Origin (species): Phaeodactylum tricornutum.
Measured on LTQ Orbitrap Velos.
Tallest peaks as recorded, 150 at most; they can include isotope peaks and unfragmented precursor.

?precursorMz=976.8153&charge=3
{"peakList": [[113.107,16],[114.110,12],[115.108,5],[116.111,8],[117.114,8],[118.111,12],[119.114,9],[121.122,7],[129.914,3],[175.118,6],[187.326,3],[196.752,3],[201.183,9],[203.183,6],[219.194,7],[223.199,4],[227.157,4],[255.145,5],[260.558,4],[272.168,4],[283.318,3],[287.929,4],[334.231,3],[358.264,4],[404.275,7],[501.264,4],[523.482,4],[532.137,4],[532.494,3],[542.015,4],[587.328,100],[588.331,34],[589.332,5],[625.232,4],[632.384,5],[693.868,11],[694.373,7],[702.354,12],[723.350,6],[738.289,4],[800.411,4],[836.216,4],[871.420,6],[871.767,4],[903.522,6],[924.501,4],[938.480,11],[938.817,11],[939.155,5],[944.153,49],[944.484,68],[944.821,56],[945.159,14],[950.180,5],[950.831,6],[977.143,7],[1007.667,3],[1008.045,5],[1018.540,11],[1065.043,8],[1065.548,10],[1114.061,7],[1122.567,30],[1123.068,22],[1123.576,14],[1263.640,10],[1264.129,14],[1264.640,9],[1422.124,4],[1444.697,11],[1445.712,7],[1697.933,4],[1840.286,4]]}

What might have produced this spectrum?
(+304.21)-VLDRDDS(+79.97)ELDK(+304.21)HDDPFAPR (confidence 99%)

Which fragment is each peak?
175.118 = y1 +R, 272.168 = y2 +P, 587.328 = y5 +PFA, 702.354 = y6 +D, 693.868 = y9++ +K(+304.21)HD, 404.275 = b1 +(+304.21)-V, 632.384 = b3 +LD, 903.522 = b5 +RD, 1018.540 = b6 +D, 1114.061 = b13++, 255.145 = y2-NH3, 501.264 = b6-NH3++, 1444.697 = b10-H3PO4, 1065.043 = b13-H3PO4++, 1122.567 = b14-H3PO4++, 944.153 = precursor-H3PO4+++, 800.411 = DK(+304.21)HD internal, 113.107 = tag reporter, 114.110 = tag reporter, 115.108 = tag reporter, 116.111 = tag reporter, 117.114 = tag reporter, 118.111 = tag reporter, 119.114 = tag reporter, 121.122 = tag reporter, 588.331 = y5 M+1, 589.332 = y5 M+2, 694.373 = y9++ M+1, 944.484 = precursor-H3PO4+++ M+1, 944.821 = precursor-H3PO4+++ M+2, 945.159 = precursor-H3PO4+++ M+3, 1065.548 = b13-H3PO4++ M+1, 1123.068 = b14-H3PO4++ M+1, 1123.576 = b14-H3PO4++ M+2, 1445.712 = b10-H3PO4 M+1